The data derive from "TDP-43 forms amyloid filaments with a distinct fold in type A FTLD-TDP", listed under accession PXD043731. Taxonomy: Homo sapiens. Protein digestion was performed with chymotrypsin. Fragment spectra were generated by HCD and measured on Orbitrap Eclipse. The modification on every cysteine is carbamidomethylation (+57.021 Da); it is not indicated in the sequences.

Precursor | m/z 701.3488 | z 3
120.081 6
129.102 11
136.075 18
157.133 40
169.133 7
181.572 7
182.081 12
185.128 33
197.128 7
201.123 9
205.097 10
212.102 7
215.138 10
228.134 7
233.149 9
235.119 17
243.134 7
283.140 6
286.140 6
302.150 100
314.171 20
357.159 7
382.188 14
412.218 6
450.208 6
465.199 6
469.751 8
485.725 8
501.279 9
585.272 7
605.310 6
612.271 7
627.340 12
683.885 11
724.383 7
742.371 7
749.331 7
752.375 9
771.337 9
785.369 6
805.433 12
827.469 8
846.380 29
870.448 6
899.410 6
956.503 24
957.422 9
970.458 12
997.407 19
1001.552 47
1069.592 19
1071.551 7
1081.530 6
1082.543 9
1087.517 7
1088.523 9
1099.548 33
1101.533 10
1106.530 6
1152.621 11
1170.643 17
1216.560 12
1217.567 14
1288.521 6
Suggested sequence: ANKQDMPNAMPVSELTDKL (highly likely, 90%)
Mods: none
Molecular formula: C88H148N24O31S2
Precursor error: +2.9 ppm
Bonds covered: 5 of 18
Organism: Homo sapiens
Observed mass: 2101.025 Da
Residues whose order the peaks leave open: A1-P7, P11-V12, S13-L19
Ions assigned: 450.208 is b8++ | 485.725 is b9++ | 501.279 is y9++ | 785.369 is b7+ | 805.433 is y7+ | 899.410 is b8+ | 970.458 is b9+ | 1001.552 is y9+
Looks chimeric with: KATQPSLTELTTL (2+, m/z 701.89): 233.149 is y2+ | 827.469 is b8+ | 956.503 is b9+ | 1069.592 is b10+ | 1170.643 is b11+